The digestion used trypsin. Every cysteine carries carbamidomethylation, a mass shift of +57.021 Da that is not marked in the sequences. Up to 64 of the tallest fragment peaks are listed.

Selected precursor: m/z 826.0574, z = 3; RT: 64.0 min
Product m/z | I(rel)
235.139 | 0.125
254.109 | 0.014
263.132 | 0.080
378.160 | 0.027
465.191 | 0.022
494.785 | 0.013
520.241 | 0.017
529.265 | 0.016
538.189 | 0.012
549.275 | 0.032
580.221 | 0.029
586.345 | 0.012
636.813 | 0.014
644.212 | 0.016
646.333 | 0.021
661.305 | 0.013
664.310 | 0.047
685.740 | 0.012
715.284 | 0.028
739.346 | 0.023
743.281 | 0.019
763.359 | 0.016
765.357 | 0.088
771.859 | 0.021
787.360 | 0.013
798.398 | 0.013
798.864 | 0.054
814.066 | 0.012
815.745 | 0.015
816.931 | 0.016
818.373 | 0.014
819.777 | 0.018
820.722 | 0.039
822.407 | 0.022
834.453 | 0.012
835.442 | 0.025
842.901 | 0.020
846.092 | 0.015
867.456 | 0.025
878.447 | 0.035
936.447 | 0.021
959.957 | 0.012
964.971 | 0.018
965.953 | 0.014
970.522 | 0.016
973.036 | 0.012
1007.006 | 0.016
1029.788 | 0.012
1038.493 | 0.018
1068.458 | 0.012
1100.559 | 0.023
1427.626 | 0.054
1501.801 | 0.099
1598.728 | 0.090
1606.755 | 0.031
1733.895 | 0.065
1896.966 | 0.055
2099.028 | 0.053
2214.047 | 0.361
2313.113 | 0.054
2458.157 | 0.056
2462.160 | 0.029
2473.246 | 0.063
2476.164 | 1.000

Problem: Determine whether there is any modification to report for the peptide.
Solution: None to report.

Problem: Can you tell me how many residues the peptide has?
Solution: Length: 22 residues.

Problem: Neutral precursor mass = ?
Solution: 2475.150 Da, which is the difference m/z − 1.00728 multiplied by 3.

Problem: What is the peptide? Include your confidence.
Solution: YVDSDYTMPIKDLGITDSDISK
Confidence: 99%

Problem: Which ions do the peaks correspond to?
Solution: {"a2": 235.14, "b2": 263.13, "b3": 378.16, "b4": 465.19, "y5": 549.28, "b5": 580.22, "y12++": 646.33, "y6": 664.31, "a6": 715.28, "b6": 743.28, "y7": 765.36, "y15++": 816.93, "y16++": 867.46, "y8": 878.45, "y14": 1501.80, "b14": 1598.73, "y16": 1733.90, "y17": 1896.97, "y19": 2099.03, "y20": 2214.05, "y21": 2313.11, "precursor": 2476.16}

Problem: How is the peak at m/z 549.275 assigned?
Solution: Peak m/z 549.275 -> y5: the last 5 residues (SDISK), charge 1+.

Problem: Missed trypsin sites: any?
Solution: 1 missed: after K11.

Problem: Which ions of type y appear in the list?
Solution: y5, y6, y7, y8, y12, y14, y15, y16, y17, y19, y20 and y21.

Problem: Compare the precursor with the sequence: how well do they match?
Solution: Compared with the calculated m/z (826.0648), the error amounts to -9.0 ppm.